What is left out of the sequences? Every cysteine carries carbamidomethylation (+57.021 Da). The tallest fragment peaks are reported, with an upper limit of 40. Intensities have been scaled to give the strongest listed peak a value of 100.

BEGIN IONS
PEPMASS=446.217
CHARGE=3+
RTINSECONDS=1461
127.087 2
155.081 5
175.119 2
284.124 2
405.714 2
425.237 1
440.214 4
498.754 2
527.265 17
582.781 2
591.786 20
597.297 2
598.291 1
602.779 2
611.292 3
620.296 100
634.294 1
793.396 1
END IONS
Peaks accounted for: 175.119 y1+ | 597.297 y5+ | 405.714 y7++ | 498.754 y8++ | 527.265 y9++ | 591.786 y10++ | 620.296 y11++ | 155.081 b2+ | 284.124 b3+ | 793.396 y7-NH3+ | 582.781 y10-H2O++ | 611.292 y11-H2O++ | 127.087 a2+ | 440.214 precursor-H2O+++
Putative peptide: PGEGWGRSSFTR (confidence 99%)
Mods: none
Calculated monoisotopic mass: 1335.6320 Da
Share of listed intensity explained: 97%
Cleavages seen: 7 of 11
Neutral mass: 1335.629 Da
Order taken from the database: G6-R7, S8-T11

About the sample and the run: The fragmentation method was HCD. Sample: chemically synthesised peptides.